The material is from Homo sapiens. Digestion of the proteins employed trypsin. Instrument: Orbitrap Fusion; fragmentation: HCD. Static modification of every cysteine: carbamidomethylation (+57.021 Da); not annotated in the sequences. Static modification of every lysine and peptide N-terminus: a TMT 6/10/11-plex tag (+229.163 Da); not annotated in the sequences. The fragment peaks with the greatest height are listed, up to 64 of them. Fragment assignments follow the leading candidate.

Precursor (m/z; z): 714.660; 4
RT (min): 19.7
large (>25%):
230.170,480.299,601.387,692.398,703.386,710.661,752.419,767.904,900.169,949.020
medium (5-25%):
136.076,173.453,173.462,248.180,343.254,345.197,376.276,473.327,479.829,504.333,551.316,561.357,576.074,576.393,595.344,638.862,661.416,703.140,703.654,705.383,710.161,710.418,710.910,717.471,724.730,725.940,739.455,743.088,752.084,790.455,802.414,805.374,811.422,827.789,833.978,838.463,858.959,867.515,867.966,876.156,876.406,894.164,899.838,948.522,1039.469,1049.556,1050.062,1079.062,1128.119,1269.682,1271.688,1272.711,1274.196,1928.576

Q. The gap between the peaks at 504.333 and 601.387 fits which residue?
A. The match is proline (P): gap 97.054, residue mass 97.053.

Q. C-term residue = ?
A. Lysine (K)

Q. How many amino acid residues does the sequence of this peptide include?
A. Peptide length = 18 residues.

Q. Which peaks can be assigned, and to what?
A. 376.276 y1+ +K | 504.333 y3+ +GA | 601.387 y4+ +P | 479.829 y5++ +K | 561.357 y6++ +Y | 661.416 y8++ +SL | 725.940 y9++ +E | 790.455 y10++ +E | 833.978 y11++ +S | 949.020 y13++ +TE | 1050.062 y15++ +SD | 838.463 y17+++ +KG | 343.254 b1+ +I | 480.299 b5++ | 595.344 b7++ +TE | 638.862 b8++ +S | 703.386 b9++ +E | 767.904 b10++ +E | 811.422 b11++ +S | 867.966 b12++ +L | 1128.119 b14++ +YK | 752.419 b14+++ | 802.414 b11-H2O++ | 858.959 b12-H2O++ | 710.161 parent-H2O++++ | 136.076 imm(Y) | 230.170 whole tag | 710.418 parent-H2O++++ isotope

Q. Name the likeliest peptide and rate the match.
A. IKGSDTESEESLYKPGAK
Probability correct: 99%

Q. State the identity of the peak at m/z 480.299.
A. m/z 480.299 is due to b5++, that is, the first 5 residues (IKGSD), charge 2+.

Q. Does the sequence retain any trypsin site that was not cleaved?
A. The missed-cleavage count is 1, with no cut after K2.

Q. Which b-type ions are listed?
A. b1, b5, b7, b8, b9, b10, b11, b12 and b14.